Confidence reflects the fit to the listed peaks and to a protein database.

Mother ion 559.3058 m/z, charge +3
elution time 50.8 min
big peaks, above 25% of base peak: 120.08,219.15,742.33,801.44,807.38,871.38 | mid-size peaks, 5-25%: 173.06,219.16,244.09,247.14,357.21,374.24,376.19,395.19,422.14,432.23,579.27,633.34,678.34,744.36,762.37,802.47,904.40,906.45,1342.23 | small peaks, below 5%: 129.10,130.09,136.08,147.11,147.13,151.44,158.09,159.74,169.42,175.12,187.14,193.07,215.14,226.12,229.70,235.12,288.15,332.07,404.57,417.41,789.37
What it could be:
- HPAEVVEIGQEIQVK: 0.90
Precursor error: +0.9 ppm
From protein: Small ribosomal subunit protein bS1 (THSYN_04040, A0A2K8U3P7)
Residues: 230-244
Taxon: Candidatus Thiodictyon
Measured neutral mass: 1674.896 Da
Stretches of unproven order: H1-P2, A3-V6, G9-I12, Q13-V14
Matched peaks: 129.10 -> y(1)-H2O; 130.09 -> y(1)-NH3; 147.11 -> y(1); 235.12 -> b(2); 288.15 -> b(3)-H2O; 357.21 -> y(3)-NH3; 374.24 -> y(3); 633.34 -> b(6); 744.36 -> b(7)-H2O; 762.37 -> b(7); 801.44 -> y(7)

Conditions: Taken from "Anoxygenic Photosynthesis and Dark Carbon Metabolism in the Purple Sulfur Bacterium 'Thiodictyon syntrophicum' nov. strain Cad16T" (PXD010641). Sampled organism(s): Candidatus Thiodictyon syntrophicum str. Cad16. Experimental condition: strain: Cad16T; genome: GCA_002813775.1; material: cells from in situ dialysis bag culture; medium: autotrophic Pfennig's medium II; setting: Lake Cadagno chemocline, in situ. Protease used: trypsin. Spectra were recorded on Q Exactive using HCD fragmentation.